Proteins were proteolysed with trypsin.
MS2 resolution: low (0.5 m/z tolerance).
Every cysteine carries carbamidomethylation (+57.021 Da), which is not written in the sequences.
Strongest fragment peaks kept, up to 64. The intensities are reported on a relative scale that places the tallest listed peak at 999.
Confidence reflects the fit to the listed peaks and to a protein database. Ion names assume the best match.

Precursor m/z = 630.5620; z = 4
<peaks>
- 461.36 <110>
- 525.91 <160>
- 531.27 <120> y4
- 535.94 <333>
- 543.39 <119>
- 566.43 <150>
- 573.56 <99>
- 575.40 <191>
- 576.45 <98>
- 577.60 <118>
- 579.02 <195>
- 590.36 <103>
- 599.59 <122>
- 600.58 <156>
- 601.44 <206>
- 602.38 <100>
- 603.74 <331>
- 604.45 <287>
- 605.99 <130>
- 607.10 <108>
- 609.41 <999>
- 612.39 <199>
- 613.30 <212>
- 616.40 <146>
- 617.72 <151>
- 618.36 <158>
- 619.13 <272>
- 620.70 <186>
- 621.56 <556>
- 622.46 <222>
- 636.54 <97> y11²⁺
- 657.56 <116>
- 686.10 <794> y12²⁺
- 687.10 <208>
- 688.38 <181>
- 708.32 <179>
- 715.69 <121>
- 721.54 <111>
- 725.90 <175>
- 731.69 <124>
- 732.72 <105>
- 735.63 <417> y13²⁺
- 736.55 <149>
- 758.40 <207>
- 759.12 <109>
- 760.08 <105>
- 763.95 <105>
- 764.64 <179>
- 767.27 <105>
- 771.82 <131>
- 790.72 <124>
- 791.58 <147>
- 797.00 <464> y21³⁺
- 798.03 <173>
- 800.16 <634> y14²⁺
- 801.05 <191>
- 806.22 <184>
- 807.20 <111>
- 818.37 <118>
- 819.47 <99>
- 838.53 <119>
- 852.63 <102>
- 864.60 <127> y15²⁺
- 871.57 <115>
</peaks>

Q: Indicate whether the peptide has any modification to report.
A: No, nothing to report.

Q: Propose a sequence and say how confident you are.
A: MDKSENSEEVVDAVLLDNKIDR (very strong, 99%)